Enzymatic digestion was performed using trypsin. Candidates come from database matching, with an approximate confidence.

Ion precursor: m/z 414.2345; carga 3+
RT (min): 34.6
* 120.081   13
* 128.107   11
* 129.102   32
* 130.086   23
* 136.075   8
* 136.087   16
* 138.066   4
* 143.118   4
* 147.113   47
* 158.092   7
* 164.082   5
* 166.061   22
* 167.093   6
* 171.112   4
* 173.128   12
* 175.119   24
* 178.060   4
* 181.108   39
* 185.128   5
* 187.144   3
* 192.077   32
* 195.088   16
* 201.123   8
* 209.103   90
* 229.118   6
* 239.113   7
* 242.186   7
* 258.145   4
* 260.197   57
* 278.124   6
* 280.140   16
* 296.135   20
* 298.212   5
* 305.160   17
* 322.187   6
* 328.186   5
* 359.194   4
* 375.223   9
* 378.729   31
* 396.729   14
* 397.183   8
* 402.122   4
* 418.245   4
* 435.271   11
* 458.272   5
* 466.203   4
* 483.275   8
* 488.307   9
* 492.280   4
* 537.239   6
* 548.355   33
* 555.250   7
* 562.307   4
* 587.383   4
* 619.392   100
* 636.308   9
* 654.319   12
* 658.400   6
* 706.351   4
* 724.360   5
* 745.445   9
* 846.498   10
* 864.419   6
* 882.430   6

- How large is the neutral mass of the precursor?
  The calculation (m/z − 1.00728) × 3 returns 1239.682 Da.

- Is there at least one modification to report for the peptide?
  No, none to report.

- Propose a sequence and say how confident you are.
  VTGHTSAVLDIK
Reliability: almost certain

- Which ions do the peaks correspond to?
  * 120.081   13 n/a
* 128.107   11 n/a
* 129.102   32 y1-H2O
* 130.086   23 y1-NH3
* 136.075   8 n/a
* 136.087   16 n/a
* 138.066   4 n/a
* 143.118   4 n/a
* 147.113   47 y1
* 158.092   7 n/a
* 164.082   5 n/a
* 166.061   22 n/a
* 167.093   6 n/a
* 171.112   4 n/a
* 173.128   12 a2
* 175.119   24 n/a
* 178.060   4 n/a
* 181.108   39 n/a
* 185.128   5 n/a
* 187.144   3 n/a
* 192.077   32 n/a
* 195.088   16 n/a
* 201.123   8 b2
* 209.103   90 n/a
* 229.118   6 n/a
* 239.113   7 n/a
* 242.186   7 y2-H2O
* 258.145   4 b3
* 260.197   57 y2
* 278.124   6 internal TGH-H2O
* 280.140   16 n/a
* 296.135   20 internal TGH
* 298.212   5 n/a
* 305.160   17 n/a
* 322.187   6 n/a
* 328.186   5 internal VLD
* 359.194   4 internal TSAV
* 375.223   9 y3
* 378.729   31 n/a
* 396.729   14 n/a
* 397.183   8 internal TGHT
* 402.122   4 n/a
* 418.245   4 n/a
* 435.271   11 n/a
* 458.272   5 n/a
* 466.203   4 n/a
* 483.275   8 y9-H2O++
* 488.307   9 y4
* 492.280   4 y9++
* 537.239   6 n/a
* 548.355   33 n/a
* 555.250   7 n/a
* 562.307   4 y11-H2O++
* 587.383   4 n/a
* 619.392   100 n/a
* 636.308   9 b7-H2O
* 654.319   12 b7
* 658.400   6 n/a
* 706.351   4 n/a
* 724.360   5 n/a
* 745.445   9 y7
* 846.498   10 y8
* 864.419   6 n/a
* 882.430   6 n/a
Another precursor seems to contribute: AHALIFR, 2+, precursor 414.25. Ions: y1 175.119, b2 209.103, b3 280.140, y2 322.187, y3 435.271, y4 548.355, y5 619.392